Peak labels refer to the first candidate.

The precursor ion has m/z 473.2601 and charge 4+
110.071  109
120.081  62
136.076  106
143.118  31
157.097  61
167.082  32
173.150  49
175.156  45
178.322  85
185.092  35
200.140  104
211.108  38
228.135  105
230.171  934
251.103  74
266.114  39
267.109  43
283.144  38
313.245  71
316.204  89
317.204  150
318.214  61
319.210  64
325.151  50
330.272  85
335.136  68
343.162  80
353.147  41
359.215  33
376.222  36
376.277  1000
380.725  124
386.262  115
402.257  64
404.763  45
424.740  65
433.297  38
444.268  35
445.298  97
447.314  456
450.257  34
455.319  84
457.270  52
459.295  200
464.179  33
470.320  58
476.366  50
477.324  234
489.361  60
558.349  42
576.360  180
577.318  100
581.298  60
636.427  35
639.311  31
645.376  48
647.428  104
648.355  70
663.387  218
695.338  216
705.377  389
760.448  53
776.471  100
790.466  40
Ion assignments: y(1) +K[TMT6plex] at 376.277, y(2) +T at 477.324, y(4) +AV at 647.428, y(5) +E at 776.471, y(6)(2+) +H at 457.270, b(2) +NL at 228.135, b(3) +D at 343.162, b(2)-NH3 at 211.108, b(3)-H2O at 325.151, a(2) at 200.140, H immonium at 110.071, Y immonium at 136.076, tag ion at 230.171
Best candidate: NLDYVATSIHEAVTK[TMT6plex] [99%]
Modifications: a TMT 6/10/11-plex tag on K15
Theoretical neutral mass: 1889.0097 Da
Mass error: +0.8 ppm
Intensity explained: 41%
Cleavages seen: 7 of 14
Protein match: Aspartate aminotransferase, cytoplasmic (GOT1, P17174)
Position in protein: 397-411
Taxon: Homo sapiens
Neutral mass: 1889.011 Da
Order not fixed by the main ion series: N1-L2, Y4-I9, A12-V13

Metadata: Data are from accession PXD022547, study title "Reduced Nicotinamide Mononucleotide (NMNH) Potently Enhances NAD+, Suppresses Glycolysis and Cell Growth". The sample was obtained from Homo sapiens. Sample conditions: material: cultured cells. Peptides were generated by digestion with trypsin. The measurements used Orbitrap Fusion Lumos as the mass spectrometer and HCD for fragmentation.